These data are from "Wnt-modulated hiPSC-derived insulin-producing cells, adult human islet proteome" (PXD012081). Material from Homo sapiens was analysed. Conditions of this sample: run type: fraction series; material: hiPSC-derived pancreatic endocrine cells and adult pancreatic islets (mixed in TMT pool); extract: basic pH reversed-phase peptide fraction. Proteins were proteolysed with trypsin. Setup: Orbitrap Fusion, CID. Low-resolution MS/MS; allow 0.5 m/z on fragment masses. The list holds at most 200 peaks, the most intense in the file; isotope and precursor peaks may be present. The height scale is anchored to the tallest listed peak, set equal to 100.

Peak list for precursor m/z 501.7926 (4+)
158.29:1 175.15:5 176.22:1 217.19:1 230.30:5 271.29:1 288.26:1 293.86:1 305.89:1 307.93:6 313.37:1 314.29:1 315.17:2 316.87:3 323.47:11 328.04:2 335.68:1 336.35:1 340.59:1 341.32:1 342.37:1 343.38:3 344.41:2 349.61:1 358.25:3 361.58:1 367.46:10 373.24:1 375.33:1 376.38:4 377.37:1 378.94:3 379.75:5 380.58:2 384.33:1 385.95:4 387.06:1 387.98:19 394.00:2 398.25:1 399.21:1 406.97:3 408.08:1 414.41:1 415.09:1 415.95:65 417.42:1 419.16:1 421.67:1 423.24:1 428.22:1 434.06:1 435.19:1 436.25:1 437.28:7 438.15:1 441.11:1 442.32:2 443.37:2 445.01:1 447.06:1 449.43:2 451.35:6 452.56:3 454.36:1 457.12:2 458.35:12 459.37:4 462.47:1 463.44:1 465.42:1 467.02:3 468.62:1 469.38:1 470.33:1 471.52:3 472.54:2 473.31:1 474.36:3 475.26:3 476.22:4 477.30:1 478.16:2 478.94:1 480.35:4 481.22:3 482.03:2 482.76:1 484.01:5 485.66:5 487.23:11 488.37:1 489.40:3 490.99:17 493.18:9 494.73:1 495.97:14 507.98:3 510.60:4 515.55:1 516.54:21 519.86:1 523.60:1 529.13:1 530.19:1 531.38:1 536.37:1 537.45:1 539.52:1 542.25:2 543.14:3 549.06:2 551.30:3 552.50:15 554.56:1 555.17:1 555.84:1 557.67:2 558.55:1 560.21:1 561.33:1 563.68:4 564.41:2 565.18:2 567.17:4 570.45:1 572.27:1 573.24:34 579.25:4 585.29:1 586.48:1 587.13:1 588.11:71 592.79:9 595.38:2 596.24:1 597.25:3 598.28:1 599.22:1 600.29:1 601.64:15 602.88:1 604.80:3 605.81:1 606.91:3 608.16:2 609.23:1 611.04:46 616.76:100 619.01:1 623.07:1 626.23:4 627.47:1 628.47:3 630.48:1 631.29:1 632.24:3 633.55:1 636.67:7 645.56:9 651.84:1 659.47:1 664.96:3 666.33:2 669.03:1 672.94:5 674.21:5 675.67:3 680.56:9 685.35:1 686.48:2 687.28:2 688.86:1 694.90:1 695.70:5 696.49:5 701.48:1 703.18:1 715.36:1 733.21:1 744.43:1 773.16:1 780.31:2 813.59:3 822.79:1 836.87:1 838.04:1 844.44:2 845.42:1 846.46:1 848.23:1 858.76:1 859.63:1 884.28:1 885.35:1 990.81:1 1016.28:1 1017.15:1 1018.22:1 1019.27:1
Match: [+229.1629]-IDRTDAISEEK[+229.1629]LR [confident]
Modified residues: a TMT 6/10/11-plex tag on the N-terminus and a TMT 6/10/11-plex tag on K11
Elemental formula: C80[13C]8H152N22[15N]2O28
Theoretical neutral mass: 2003.1417 Da
Intensity explained: 43%
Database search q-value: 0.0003
Protein match: Small COPII coat GTPase SAR1A (SAR1A, Q9NR31)
Protein positions: 136-148
Species: Homo sapiens
Stretches of unproven order: R3-D5, S8-E9
Annotation: 175.15 y1; 323.47 y3^2; 387.98 y4^2; 495.97 y6^2; 552.50 y7^2; 588.11 y8^2; 516.54 y11^3; 343.38 b1; 458.35 b2; 415.95 b5^2; 451.35 b6^2; 507.98 b7^2; 680.56 b10^2; 573.24 b11^3; 611.04 b12^3; 487.23 y6-H2O^2 or y6-NH3^2; 645.56 y3 or y9^2; 459.37 b2 isotope